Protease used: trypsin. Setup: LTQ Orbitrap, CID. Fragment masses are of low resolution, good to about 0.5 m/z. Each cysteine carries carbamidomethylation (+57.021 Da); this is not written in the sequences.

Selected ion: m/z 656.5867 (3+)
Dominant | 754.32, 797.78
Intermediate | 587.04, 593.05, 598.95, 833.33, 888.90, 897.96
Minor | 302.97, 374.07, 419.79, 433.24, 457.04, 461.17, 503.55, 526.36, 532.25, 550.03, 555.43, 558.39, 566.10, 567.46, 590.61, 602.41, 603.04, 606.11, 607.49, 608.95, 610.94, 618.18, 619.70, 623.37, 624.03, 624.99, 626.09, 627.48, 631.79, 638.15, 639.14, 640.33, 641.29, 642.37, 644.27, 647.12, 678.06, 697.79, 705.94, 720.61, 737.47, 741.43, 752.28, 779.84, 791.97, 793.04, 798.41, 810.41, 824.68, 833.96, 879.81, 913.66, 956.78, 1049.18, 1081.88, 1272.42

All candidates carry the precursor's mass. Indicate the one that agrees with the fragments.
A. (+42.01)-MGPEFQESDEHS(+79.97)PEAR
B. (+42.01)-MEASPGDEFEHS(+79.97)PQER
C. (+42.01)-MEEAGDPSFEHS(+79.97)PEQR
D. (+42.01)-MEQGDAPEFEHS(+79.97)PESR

It's B: (+42.01)-MEASPGDEFEHS(+79.97)PQER. Number of matched b and y ions: 4 for A, 13 for B, 9 for C and 7 for D.

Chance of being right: 99%
Fragment assignments: 705.94 [y(11)++], 754.32 [y(12)++], 797.78 [y(13)++], 897.96 [y(15)++], 598.95 [y(15)+++], 302.97 [b(2)], 374.07 [b(3)], 461.17 [b(4)], 593.05 [y(15)-H2O+++], 833.33 [y(6) or y(14)++]